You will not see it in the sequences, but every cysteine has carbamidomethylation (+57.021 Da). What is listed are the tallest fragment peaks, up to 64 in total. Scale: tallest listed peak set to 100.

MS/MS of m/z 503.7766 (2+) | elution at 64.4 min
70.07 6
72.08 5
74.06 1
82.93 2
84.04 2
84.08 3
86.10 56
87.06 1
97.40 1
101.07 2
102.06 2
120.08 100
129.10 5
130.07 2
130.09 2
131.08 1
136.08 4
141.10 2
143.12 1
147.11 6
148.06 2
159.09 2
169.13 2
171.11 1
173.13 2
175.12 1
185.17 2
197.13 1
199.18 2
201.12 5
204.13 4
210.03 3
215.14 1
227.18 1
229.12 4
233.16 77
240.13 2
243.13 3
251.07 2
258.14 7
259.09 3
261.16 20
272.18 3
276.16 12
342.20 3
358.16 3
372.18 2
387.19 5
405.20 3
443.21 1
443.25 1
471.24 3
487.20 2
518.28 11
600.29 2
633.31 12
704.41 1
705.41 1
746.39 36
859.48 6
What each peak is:
m/z 120.08: imm F
m/z 233.16: a2+
m/z 86.10: imm L/I
m/z 746.39: y6+
m/z 261.16: b2+
m/z 276.16: y2+
m/z 633.31: y5+
m/z 518.28: y4+
m/z 258.14: y2-H2O+
m/z 859.48: y7+
m/z 147.11: y1+
m/z 387.19: y3-H2O+
m/z 201.12: internal LD-CO
m/z 129.10: y1-H2O+
m/z 229.12: internal LD
m/z 342.20: internal LLD
m/z 405.20: y3+
m/z 243.13: internal LE
m/z 358.16: internal DLE
m/z 84.08: imm K-NH3
m/z 471.24: internal LDLE
m/z 259.09: internal EE
m/z 199.18: internal LL-CO
m/z 487.20: internal DLEE
m/z 130.09: y1-NH3+
m/z 84.04: imm E-H2O
m/z 372.18: internal LEE
m/z 102.06: imm E
m/z 227.18: internal LL
m/z 215.14: internal LE-CO
Putative peptide: FLLDLEEK
Conf.: very high
PTMs: none | Monoisotopic mass: 1005.5383 Da | From protein: Uncharacterized protein (PLOB_00006038, A0ABN8QKV0) | Position in protein: 348-355 | Species: Porites lobata | Stretches of unproven order: none

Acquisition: The sample was sourced from Porites lobata. Reciprocal transplant experiment with lobe coral colonies from a polluted nearshore site and a less polluted offshore site, testing whether the populations are locally adapted. Fragments of three colonies per population were back- or cross-transplanted for 30 days (4 origin-by-site treatments) and the coral host proteome was compared. Protease: trypsin. Instrument = Q Exactive; fragmentation = HCD.